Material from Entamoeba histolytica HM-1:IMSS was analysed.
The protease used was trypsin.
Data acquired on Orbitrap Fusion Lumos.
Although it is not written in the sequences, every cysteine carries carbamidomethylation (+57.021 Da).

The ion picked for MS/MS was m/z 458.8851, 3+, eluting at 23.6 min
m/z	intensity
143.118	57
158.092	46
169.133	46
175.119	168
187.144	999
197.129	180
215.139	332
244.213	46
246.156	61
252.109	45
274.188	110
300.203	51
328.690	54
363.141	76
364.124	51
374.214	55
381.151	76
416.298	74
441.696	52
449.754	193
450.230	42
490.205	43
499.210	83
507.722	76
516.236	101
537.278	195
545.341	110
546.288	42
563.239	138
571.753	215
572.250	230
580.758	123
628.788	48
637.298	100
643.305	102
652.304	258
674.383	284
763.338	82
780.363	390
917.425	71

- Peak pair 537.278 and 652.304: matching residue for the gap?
  The gap equals 115.026 and corresponds to aspartate (D), which has a residue mass of 115.027.

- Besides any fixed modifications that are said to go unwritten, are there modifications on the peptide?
  No reportable modification.

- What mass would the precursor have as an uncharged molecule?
  1373.633 Da, the result of (m/z minus 1.00728) times 3.

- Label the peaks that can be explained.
  158.092  y1-NH3
175.119  y1
187.144  a2
197.129  b2-H2O
215.139  b2
246.156  y2
252.109  int. NH
363.141  int. ENH-H2O
374.214  y3
381.151  int. ENH
507.722  y8-NH3^2+
516.236  y8^2+
537.278  y4
571.753  y9-H2O^2+
572.250  y9-NH3^2+
580.758  y9^2+
628.788  y10-NH3^2+
637.298  y10^2+
652.304  y5
763.338  y6-NH3
780.363  y6
917.425  y7

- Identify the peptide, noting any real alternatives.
  TLENHQDYQAR (99%)

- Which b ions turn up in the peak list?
  b2.